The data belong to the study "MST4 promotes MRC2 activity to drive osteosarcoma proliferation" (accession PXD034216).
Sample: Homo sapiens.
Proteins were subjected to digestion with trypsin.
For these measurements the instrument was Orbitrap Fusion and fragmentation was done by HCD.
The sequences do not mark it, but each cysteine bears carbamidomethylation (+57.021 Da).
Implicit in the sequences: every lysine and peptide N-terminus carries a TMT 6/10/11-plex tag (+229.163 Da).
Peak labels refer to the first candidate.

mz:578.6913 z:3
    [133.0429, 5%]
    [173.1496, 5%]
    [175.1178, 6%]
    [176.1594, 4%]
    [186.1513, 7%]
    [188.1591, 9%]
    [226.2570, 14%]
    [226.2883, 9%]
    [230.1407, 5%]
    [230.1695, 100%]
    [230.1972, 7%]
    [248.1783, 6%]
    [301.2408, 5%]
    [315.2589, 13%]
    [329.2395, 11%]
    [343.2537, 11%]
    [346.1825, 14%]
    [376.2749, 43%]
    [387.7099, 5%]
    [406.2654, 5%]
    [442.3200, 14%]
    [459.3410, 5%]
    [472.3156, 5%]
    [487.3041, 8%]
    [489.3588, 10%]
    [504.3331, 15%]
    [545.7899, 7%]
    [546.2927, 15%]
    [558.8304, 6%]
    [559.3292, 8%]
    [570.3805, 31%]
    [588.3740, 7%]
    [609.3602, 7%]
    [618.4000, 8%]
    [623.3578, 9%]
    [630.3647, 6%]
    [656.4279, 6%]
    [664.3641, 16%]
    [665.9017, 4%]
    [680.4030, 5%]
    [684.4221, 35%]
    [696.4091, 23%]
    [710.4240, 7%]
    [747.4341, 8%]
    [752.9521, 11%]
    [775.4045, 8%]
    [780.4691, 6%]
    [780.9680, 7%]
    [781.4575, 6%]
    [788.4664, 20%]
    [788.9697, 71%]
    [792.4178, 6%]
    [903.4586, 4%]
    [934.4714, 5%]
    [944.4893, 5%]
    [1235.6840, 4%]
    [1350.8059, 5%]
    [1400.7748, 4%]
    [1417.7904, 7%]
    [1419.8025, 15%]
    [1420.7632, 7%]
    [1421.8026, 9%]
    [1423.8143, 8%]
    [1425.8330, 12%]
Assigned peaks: 376.2749 = y1, 489.3588 = y2, 618.4000 = y3, 588.3740 = y6++, 696.4091 = y8++, 343.2537 = b1, 559.3292 = b3, 630.3647 = b4, 558.8304 = b6++, 623.3578 = b7++, 315.2589 = a1, 230.1695 = cleaved tag
Proposed peptides:
  ISEAKEELK 99%
PTMs: only the fixed ones; Mass error: -1.3 ppm; Share of listed intensity explained: 32%; Species: Homo sapiens; Neutral mass: 1733.052 Da; Order not fixed by the main ion series: S2-E3, K5-E6